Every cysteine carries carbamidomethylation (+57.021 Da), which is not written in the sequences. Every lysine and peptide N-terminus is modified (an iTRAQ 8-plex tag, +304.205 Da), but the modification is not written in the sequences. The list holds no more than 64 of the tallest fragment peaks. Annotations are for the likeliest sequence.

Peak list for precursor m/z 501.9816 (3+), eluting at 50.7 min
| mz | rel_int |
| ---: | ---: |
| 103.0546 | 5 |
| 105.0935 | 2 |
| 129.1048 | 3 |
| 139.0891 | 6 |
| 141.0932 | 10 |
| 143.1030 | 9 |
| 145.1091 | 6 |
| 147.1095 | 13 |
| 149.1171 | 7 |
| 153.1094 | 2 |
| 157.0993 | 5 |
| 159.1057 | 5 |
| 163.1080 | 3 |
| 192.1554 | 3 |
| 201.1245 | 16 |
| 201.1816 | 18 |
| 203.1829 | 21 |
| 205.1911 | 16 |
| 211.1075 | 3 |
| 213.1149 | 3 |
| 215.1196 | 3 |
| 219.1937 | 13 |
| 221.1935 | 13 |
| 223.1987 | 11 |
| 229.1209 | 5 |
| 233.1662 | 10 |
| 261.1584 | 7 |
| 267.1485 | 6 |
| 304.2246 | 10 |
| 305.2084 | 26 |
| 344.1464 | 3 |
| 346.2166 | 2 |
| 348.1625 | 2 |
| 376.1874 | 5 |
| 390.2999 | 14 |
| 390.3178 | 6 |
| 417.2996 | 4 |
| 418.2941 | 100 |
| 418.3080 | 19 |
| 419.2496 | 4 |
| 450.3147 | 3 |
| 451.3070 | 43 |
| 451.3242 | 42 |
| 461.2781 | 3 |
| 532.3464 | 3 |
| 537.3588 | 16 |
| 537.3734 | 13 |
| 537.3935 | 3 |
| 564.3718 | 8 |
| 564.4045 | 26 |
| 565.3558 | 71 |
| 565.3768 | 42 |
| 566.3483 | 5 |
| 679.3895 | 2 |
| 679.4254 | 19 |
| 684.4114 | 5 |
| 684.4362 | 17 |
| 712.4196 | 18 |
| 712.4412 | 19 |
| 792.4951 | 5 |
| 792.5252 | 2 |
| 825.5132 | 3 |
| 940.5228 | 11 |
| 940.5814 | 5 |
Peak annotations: b1 = 418.2941; b2 = 565.3558; y1 = 451.3242; y2 = 564.4045; b3 = 712.4412; y3 = 679.4254; a3 = 684.4362; a1 = 390.2999; a2 = 537.3734; int(FL-28) = 233.1662; int(FL) = 261.1584; int(FLD) = 376.1874; b4 = 825.5132; y4 = 792.5252
Best hit: LFFLDLK
Reliability: 98%
Mods: only the fixed ones | Formula: C60[13C]14H118N14[15N]2O16 | Calculated mass: 1502.9322 Da | Error: -6.1 ppm | Backbone bonds with an ion: 6 of 6 | Species: Felis catus | Observed mass: 1502.923 Da

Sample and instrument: Sampled organism(s): Felis catus. For digestion, trypsin was used. The peptides were measured on TripleTOF 5600.